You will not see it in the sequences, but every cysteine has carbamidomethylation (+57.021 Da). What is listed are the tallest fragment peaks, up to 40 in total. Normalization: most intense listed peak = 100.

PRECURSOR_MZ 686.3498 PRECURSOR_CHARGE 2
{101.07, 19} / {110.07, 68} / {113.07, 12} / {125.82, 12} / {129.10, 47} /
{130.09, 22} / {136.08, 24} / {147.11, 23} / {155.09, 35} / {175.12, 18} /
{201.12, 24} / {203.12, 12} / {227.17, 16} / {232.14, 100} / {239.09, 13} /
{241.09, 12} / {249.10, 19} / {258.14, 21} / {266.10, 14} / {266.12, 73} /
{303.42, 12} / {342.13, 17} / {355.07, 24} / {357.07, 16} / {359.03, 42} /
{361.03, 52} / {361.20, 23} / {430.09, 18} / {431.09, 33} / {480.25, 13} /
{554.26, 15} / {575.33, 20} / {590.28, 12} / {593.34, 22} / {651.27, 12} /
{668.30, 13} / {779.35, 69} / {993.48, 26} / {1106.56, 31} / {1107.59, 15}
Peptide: HQITLPEDYQK 0.99
PTMs: none
Molecular formula: C61H94N16O20
Monoisotopic mass: 1370.6830 Da
Precursor error: +1.5 ppm
Bonds covered: 5 of 10
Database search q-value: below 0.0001
Protein match: Knr4/Smi1-like domain-containing protein (BATR1942_06565, A0ABM5LX98)
Protein positions: 55-65
Organism: Bacillus atrophaeus
Measured neutral mass: 1370.685 Da
Order taken from the database: H1-Q2, P6-Q10
Explained peaks: 101.07: immonium Q; 110.07: immonium H; 129.10: y1-H2O+; 130.09: y1-NH3+; 136.08: immonium Y; 147.11: y1+; 249.10: b2-NH3+; 258.14: y2-NH3+; 266.12: b2+; 342.13: int. PED; 361.20: b3-H2O+; 480.25: b4+; 575.33: b5-H2O+; 593.34: b5+; 779.35: y6+; 993.48: y8+; 1106.56: y9+

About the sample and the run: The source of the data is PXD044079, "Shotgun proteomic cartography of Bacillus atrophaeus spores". The sample derives from Bacillus atrophaeus ATCC 9372. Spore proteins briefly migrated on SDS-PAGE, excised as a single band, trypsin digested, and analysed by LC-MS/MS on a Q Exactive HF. Recorded for this sample: strain: ATCC 9372; material: spores; extract: SDS-PAGE single band, trypsin digest. Enzymatic digestion was performed using trypsin. Instrument: Q Exactive HF.